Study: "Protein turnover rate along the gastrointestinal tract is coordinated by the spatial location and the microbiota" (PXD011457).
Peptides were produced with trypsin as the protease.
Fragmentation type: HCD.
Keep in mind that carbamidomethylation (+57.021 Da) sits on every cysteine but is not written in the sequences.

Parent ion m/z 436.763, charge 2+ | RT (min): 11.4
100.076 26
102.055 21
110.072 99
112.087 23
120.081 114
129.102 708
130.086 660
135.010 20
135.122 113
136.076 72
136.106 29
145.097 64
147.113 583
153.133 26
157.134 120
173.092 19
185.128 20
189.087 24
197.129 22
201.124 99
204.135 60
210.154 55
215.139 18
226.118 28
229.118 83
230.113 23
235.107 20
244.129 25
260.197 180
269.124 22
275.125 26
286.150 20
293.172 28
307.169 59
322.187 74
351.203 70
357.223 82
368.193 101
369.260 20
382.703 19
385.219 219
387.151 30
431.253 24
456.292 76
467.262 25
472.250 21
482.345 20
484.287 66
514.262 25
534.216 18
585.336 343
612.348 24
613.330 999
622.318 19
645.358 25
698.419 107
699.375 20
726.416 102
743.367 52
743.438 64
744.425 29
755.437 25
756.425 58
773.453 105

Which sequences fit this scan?
VERVEIK (confident, 99%)

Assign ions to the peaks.
147.113  y1
260.197  y2
773.453  y6
229.118  b2
385.219  b3
484.287  b4
613.330  b5
307.169  b5²⁺
726.416  b6
129.102  y1-H2O
130.086  y1-NH3
755.437  y6-H2O
756.425  y6-NH3
368.193  b3-NH3
467.262  b4-NH3
201.124  a2
357.223  a3
456.292  a4
585.336  a5
698.419  a6
286.150  int. ER
514.262  int. ERVE
102.055  immonium E
112.087  immonium R-NH3

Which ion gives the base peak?
The identity of the m/z 613.330 peak is b5: the first 5 residues (VERVE), charge 1+.

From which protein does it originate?
Stomatin (Stom, P54116), residues 189 to 195.